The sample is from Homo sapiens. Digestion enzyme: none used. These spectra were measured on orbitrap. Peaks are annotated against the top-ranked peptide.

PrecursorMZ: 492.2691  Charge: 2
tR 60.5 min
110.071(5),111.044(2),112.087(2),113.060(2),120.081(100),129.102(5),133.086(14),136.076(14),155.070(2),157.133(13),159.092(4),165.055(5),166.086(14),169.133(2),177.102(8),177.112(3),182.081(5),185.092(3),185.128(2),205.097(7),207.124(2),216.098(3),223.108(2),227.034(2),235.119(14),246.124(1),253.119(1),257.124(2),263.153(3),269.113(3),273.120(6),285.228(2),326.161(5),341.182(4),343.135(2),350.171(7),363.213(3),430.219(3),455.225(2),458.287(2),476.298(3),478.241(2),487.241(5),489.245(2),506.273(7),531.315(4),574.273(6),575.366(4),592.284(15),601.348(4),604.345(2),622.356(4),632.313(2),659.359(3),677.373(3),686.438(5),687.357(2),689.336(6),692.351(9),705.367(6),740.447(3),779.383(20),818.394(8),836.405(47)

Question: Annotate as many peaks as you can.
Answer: 110.071: immonium H; 120.081: immonium F; 166.086: y1; 207.124: a2; 235.119: b2; 257.124: internal-AAN; 341.182: internal-PTAA; 455.225: internal-PTAAN; 478.241: b5; 574.273: b6-H2O; 592.284: b6; 677.373: a7; 687.357: b7-H2O; 705.367: b7

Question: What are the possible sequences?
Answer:
1) HPTAANILF, 99%

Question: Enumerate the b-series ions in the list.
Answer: b2, b5, b6 and b7.

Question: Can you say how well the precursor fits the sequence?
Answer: A theoretical m/z of 492.2691 puts the error at 0.0 ppm.

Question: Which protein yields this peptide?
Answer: Coronin-2A (CORO2A, Q92828), residues 141 to 149.

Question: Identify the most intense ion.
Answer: The ion observed at m/z 120.081 is immonium F. It represents the immonium ion of phenylalanine.